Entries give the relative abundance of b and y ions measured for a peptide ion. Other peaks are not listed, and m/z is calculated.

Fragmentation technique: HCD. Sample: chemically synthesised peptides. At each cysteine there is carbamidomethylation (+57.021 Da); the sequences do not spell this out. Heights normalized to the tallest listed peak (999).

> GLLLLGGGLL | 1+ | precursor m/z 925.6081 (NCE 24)
(794.513,999) <b9>
(681.429,619) <b8>
(510.365,430) <b5>
(397.281,380) <b4>
(529.334,330) <y6>
(624.408,210) <b7>
(642.419,190) <y7>
(567.386,170) <b6>
(284.197,130) <b3>
(755.503,90) <y8>
(416.250,60) <y5>
(359.229,10) <y4>

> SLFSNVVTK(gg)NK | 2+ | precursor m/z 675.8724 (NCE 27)
(703.410,999) <y5>
(1003.553,699) <y8>
(604.341,619) <y4>
(575.814,440) <y9^2+>
(201.123,400) <b2>
(1150.621,370) <y9>
(916.521,350) <y7>
(802.478,300) <y6>
(648.335,230) <b6>
(348.192,190) <b3>
(503.294,180) <y3>
(261.156,170) <y2>
(435.224,70) <b4>
(147.113,60) <y1>
(502.280,60) <y8^2+>
(549.267,60) <b5>
(747.404,50) <b7>
(632.356,40) <y10^2+>
(1090.589,40) <b9>
(458.764,20) <y7^2+>
(545.798,20) <b9^2+>
(848.451,20) <b8>
(1204.632,20) <b10>

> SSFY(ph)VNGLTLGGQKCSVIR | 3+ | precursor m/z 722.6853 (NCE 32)
(751.909,999) <y14^2+>
(801.443,879) <y15^2+>
(922.958,679) <y16^2+>
(694.888,529) <y13^2+>
(1004.531,529) <y9>
(609.835,420) <y11^2+>
(1218.662,270) <y11>
(565.169,260) <b4>
(1117.615,220) <y10>
(996.492,200) <y17^2+>
(502.769,190) <y9^2+>
(634.334,180) <y5>
(559.311,170) <y10^2+>
(947.509,160) <y8>
(762.429,140) <y6>
(175.071,130) <b2>
(175.119,130) <y1>
(666.377,130) <y12^2+>
(322.140,90) <b3>
(890.488,60) <y7>
(288.203,50) <y2>
(474.303,40) <y4>
(381.718,30) <y6^2+>
(387.271,30) <y3>
(474.258,30) <y8^2+>
(664.238,30) <b5>
(835.302,30) <b7>
(1388.768,30) <y13>
(1331.746,20) <y12>

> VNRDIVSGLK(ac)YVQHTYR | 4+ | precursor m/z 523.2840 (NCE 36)
(598.331,999) <b5>
(485.247,799) <b4>
(966.479,749) <y7>
(704.347,529) <y5>
(803.416,509) <y6>
(568.796,400) <y8^2+>
(697.365,390) <y11^2+>
(576.289,370) <y4>
(439.230,240) <y3>
(1136.585,220) <y8>
(483.743,170) <y7^2+>
(175.119,160) <y1>
(625.338,130) <y9^2+>
(653.849,130) <y10^2+>
(841.453,110) <b8>
(243.127,100) <b4^2+>
(338.182,80) <y2>
(402.212,70) <y6^2+>
(370.220,30) <b3>
(379.533,20) <y8^3+>
(746.899,20) <y12^2+>
(784.431,20) <b7>

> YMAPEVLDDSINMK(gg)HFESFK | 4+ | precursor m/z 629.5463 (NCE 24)
(741.364,999) <y11^2+>
(717.346,979) <y17^3+>
(856.391,789) <y13^2+>
(741.025,689) <y18^3+>
(691.312,350) <b6>
(912.933,350) <y14^2+>
(798.877,290) <y12^2+>
(295.111,270) <b2>
(592.244,160) <b5>
(608.958,160) <y14^3+>
(641.306,160) <y9^2+>
(962.467,130) <y15^2+>
(366.148,120) <b3>
(697.848,90) <y10^2+>
(1026.988,70) <y16^2+>
(532.921,50) <y12^3+>
(794.383,50) <y6>
(1075.515,50) <y17^2+>
(657.324,40) <y5>
(381.213,30) <y3>
(571.263,30) <y13^3+>
(147.113,20) <y1>

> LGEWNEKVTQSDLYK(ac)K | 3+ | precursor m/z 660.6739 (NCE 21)
(933.965,999) <y15^2+>
(840.933,969) <y13^2+>
(747.894,619) <y12^2+>
(795.425,559) <y6>
(905.455,390) <y14^2+>
(300.155,350) <b3>
(171.113,330) <b2>
(512.769,220) <y8^2+>
(708.393,220) <y5>
(480.282,210) <y3>
(690.872,210) <y11^2+>
(694.328,210) <b12^2+>
(923.483,210) <y7>
(486.235,140) <b4>
(593.299,140) <b10^2+>
(593.366,140) <y4>
(626.351,140) <y10^2+>
(1024.531,140) <y8>
(956.484,130) <b8>
(529.269,120) <b9^2+>
(462.245,110) <y7^2+>
(147.113,100) <y1>
(636.815,100) <b11^2+>
(729.320,80) <b6>
(750.870,80) <b13^2+>
(317.218,70) <y2>
(478.745,70) <b8^2+>
(1057.531,60) <b9>
(562.303,50) <y9^2+>
(600.278,50) <b5>
(857.415,50) <b7>
(398.216,40) <y6^2+>
(917.455,40) <b15^2+>
(429.211,20) <b7^2+>
(1123.599,10) <y9>
(1185.590,10) <b10>

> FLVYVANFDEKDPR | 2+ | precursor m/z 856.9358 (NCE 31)
(272.172,999) <y2>
(261.160,240) <b2>
(1091.512,140) <y9>
(360.228,130) <b3>
(1441.700,110) <b12>
(1353.643,90) <y11>
(1020.474,70) <y8>
(1190.580,70) <y10>
(175.119,60) <y1>
(523.292,50) <b4>
(677.325,40) <y11^2+>
(622.360,30) <b5>
(644.336,20) <y5>
(906.432,20) <y7>

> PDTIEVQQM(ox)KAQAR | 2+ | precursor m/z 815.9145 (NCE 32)
(314.135,999) <b3>
(976.499,470) <y8>
(556.261,460) <b5>
(213.087,430) <b2>
(1075.568,430) <y9>
(1204.610,420) <y10>
(445.252,250) <y4>
(848.441,250) <y7>
(427.219,220) <b4>
(573.347,180) <y5>
(374.215,140) <y3>
(655.330,140) <b6>
(720.382,140) <y6>
(175.119,130) <y1>
(246.156,130) <y2>
(709.875,110) <y12^2+>
(767.388,110) <y13^2+>
(1317.694,70) <y11>